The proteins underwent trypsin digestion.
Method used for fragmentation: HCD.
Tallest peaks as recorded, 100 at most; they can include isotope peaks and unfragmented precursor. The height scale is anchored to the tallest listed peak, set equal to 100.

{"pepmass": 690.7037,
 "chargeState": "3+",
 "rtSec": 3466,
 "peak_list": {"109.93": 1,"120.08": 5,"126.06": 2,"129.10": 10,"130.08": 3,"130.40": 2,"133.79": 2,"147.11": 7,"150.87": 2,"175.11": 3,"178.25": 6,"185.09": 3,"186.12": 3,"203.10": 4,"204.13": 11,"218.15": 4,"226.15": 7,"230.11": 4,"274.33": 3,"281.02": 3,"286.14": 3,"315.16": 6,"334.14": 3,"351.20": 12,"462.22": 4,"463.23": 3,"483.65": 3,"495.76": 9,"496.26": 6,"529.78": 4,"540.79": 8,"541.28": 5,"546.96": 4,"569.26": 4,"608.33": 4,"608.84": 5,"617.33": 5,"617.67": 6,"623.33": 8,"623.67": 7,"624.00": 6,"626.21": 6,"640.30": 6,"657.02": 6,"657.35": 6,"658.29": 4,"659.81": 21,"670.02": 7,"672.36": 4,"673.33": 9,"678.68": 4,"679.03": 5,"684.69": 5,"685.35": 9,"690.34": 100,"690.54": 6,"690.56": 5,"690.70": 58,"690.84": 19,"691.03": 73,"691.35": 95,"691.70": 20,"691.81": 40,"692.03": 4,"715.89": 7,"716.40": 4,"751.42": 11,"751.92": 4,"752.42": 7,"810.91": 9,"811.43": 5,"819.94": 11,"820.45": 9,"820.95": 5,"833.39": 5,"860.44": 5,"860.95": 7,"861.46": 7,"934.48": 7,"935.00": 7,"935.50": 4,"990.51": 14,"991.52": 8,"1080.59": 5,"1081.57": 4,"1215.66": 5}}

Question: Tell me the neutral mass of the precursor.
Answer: 2069.089 Da [(m/z − 1.00728) × 3].

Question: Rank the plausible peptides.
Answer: TTTQHASKPKPNSELVFGK - near certain, 99%

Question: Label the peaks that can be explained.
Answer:
| m/z | ion |
|---|---|
| 120.08 | immonium F |
| 129.10 | y1-H2O |
| 130.08 | y1-NH3 |
| 147.11 | y1 |
| 175.11 | a2 |
| 185.09 | b2-H2O |
| 186.12 | y2-H2O |
| 203.10 | b2 |
| 204.13 | y2 |
| 226.15 | internal-KP |
| 230.11 | internal-TQ |
| 286.14 | b3-H2O |
| 351.20 | y3 |
| 495.76 | y9++ |
| 496.26 | y9++ isotope |
| 540.79 | b10++ |
| 569.26 | b5 |
| 608.33 | y11++ |
| 608.84 | y11++ isotope |
| 640.30 | b6 |
| 657.02 | y18+++ |
| 657.35 | y18+++ isotope |
| 684.69 | p-H2O+++ |
| 690.70 | p+++ |
| 691.03 | p+++ isotope |
| 715.89 | y13++ |
| 716.40 | y13++ isotope |
| 751.42 | y14++ |
| 751.92 | y14++ isotope |
| 752.42 | y14++ 2nd isotope |
| 810.91 | b15++ |
| 811.43 | y15-NH3++ |
| 819.94 | y15++ |
| 820.45 | y15++ isotope |
| 820.95 | y15++ 2nd isotope |
| 860.44 | b16++ |
| 860.95 | b16++ isotope |
| 934.48 | y17++ |
| 990.51 | y9 |
| 991.52 | y9 isotope |
| 1215.66 | y11 |